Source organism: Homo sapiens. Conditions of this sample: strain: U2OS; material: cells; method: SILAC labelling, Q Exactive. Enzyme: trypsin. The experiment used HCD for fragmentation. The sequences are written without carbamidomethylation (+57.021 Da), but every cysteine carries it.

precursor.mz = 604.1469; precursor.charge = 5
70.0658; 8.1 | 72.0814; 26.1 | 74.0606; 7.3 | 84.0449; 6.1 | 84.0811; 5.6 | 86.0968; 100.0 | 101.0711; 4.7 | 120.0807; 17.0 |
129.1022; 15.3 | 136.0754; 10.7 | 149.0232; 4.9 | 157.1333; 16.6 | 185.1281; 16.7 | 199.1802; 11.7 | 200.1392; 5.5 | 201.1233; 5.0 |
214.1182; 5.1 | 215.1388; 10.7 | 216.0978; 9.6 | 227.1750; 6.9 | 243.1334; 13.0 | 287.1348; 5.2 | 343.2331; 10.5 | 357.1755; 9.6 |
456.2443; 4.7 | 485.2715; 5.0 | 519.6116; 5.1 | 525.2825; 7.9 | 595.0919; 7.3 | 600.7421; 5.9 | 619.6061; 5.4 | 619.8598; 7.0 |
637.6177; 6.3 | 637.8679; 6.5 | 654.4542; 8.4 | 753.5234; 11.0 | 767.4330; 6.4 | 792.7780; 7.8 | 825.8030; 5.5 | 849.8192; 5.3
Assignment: LATNAAVTVLRVDQIIM(ox)AKPAGGPKPPSGK
ID confidence: 60%
Other contenders: none of these (prob. 40%)
Neutral mass: 3015.698 Da
Marked peaks:
74.0606  y1++
485.2715  y5
767.4330  y8
792.7780  y23+++
825.8030  y24+++
185.1281  b2
129.1022  y1-H2O
157.1333  a2
600.7421  prec-NH3^5
199.1802  internal II-CO
200.1392  internal AK
201.1233  internal VT
216.0978  internal TN
227.1750  internal II
287.1348  internal ATN
357.1755  internal DQI
456.2443  internal VDQI
70.0658  P immonium
72.0814  V immonium
84.0449  Q-NH3 immonium
84.0811  K-NH3 immonium
86.0968  L/I immonium
101.0711  Q immonium